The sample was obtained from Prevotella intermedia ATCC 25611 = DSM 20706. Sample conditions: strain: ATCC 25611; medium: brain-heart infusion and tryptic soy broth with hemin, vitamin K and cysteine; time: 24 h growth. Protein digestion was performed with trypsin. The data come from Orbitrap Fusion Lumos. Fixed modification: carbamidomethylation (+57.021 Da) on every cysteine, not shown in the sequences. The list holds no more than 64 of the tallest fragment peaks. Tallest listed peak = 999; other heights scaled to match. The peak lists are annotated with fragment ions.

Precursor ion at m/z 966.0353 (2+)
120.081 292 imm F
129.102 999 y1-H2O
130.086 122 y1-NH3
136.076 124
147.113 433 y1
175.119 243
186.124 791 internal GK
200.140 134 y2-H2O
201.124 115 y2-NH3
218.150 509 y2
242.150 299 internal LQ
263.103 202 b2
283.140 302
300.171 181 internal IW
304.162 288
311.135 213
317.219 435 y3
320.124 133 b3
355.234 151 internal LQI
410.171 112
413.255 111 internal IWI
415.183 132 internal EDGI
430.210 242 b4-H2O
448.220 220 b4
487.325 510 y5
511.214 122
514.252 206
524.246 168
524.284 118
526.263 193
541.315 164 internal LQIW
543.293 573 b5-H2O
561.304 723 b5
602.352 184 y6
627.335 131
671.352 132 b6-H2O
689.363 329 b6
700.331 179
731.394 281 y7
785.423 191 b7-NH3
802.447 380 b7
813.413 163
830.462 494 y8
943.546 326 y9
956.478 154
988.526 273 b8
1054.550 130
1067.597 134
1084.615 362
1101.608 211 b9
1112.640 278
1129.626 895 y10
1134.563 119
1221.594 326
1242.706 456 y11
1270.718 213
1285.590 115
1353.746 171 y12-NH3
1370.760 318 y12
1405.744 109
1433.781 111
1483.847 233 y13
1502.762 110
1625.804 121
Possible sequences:
1. FDGKLQIWIVEDGIVAK, very high
Modified residues: none | Molecular formula: C91H143N21O25 | Calculated monoisotopic mass: 1930.0564 Da | Mass error: -0.2 ppm | Stretches of unproven order: F1-D2, G13-I14